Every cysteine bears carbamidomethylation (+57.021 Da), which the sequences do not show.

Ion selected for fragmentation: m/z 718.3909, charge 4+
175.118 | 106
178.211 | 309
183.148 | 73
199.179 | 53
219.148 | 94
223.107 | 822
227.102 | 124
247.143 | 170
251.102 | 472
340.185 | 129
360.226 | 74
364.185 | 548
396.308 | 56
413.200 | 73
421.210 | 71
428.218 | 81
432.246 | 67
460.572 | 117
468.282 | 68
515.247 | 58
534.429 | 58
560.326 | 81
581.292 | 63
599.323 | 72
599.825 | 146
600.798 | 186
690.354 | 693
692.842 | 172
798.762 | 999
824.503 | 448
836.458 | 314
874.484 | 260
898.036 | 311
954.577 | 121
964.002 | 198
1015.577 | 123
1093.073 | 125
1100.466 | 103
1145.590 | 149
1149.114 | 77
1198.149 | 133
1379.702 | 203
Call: SYLLPLEKYGLTIPHDLVEEAWKR
Match probability: 90%
Elemental formula: C135H208N32O37
Error: -1.2 ppm
Matched intensity: 60%
Backbone bonds with an ion: 10 of 23
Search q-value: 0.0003
Organism: Mycolicibacterium smegmatis
Precursor neutral mass: 2869.534 Da
Order taken from the database: S1-Y2, L6-K8, Y9-I13, D16-E20, A21-K23
Peaks accounted for:
175.118 | 106 = y1
178.211 | 309 = unassigned
183.148 | 73 = unassigned
199.179 | 53 = unassigned
219.148 | 94 = unassigned
223.107 | 822 = a2
227.102 | 124 = unassigned
247.143 | 170 = unassigned
251.102 | 472 = b2
340.185 | 129 = PLE internal
360.226 | 74 = unassigned
364.185 | 548 = b3
396.308 | 56 = unassigned
413.200 | 73 = unassigned
421.210 | 71 = EKY internal
428.218 | 81 = y10(3+)
432.246 | 67 = unassigned
460.572 | 117 = y11(3+)
468.282 | 68 = PLEK internal
515.247 | 58 = unassigned
534.429 | 58 = unassigned
560.326 | 81 = y4
581.292 | 63 = unassigned
599.323 | 72 = unassigned
599.825 | 146 = unassigned
600.798 | 186 = unassigned
690.354 | 693 = y11(2+)
692.842 | 172 = unassigned
798.762 | 999 = y20(3+)
824.503 | 448 = unassigned
836.458 | 314 = y21(3+)
874.484 | 260 = unassigned
898.036 | 311 = unassigned
954.577 | 121 = unassigned
964.002 | 198 = y16(2+)
1015.577 | 123 = unassigned
1093.073 | 125 = unassigned
1100.466 | 103 = unassigned
1145.590 | 149 = y9
1149.114 | 77 = y19(2+)
1198.149 | 133 = unassigned
1379.702 | 203 = y11

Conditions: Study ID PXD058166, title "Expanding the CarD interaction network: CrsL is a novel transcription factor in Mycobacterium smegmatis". Sampled organism(s): Mycolicibacterium smegmatis. Sample conditions: material: cells; genotype: ApeB-FLAG; treatment: anhydrotetracycline induction; dose: 10 ng/mL anhydrotetracycline; time: stationary phase (24 h); medium: Middlebrook 7H9 with 0.2% glycerol and 0.05% Tween 80; extract: anti-FLAG immunoprecipitation eluate. Digestion of the proteins employed trypsin. For these measurements the instrument was Orbitrap Fusion Lumos and fragmentation was done by HCD.